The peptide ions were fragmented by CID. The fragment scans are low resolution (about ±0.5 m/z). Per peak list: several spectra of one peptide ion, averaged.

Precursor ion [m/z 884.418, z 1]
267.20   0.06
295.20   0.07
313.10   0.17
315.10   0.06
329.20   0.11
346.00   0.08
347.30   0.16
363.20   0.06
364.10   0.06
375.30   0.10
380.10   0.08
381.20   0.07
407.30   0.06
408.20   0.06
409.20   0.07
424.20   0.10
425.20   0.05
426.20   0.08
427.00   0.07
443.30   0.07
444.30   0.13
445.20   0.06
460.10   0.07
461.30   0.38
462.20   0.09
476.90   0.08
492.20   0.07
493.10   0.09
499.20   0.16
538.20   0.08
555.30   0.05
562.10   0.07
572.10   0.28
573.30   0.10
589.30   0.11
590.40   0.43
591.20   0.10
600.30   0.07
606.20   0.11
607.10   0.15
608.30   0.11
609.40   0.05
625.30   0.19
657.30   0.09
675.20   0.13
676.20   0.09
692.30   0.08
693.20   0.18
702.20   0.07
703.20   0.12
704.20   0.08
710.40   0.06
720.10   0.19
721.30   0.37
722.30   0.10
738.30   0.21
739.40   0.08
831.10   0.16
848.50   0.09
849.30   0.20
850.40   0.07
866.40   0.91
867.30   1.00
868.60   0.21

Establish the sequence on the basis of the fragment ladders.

Taking the precursor at m/z 884.418 with its charge of 1+, we get a neutral mass of 883.411 Da.

y series (read from the C-terminus; start 19.018, water plus a proton):
y ion 347.30: +328.28 = a stretch that the mass alone does not identify
y ion 461.30: +114.00 = N
y ion 590.40: +129.10 = E
y ion 721.30: +130.90 = M
Last y -> MH+ (whole peptide): 163.12 = Y

b series read N-terminus first; origin at a proton (1.007):
b ion 424.20: +423.19 = a stretch that the mass alone does not identify
b ion 538.20: +114.00 = N
b ion 625.30: +87.10 = S
b ion 738.30: +113.00 = L/I
Remaining mass between the last b ion and MH+ - H2O: 128.11 = K/Q

Result: YMENSLK, 883.411 Da (calculated). The masses do not tell L from I or K from Q, so that choice is not read from the ladders.

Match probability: 0.99
Labelled peaks: {"prec-H2O": 866.40, "y5": 590.40, "y4": 461.30, "y6": 721.30, "b6": 738.30, "b5": 625.30, "y3": 347.30, "y4-NH3": 444.30, "b3": 424.20, "y6 iso1": 722.30, "y4 iso1": 462.20, "b4": 538.20, "b6 iso1": 739.40, "a2": 267.20}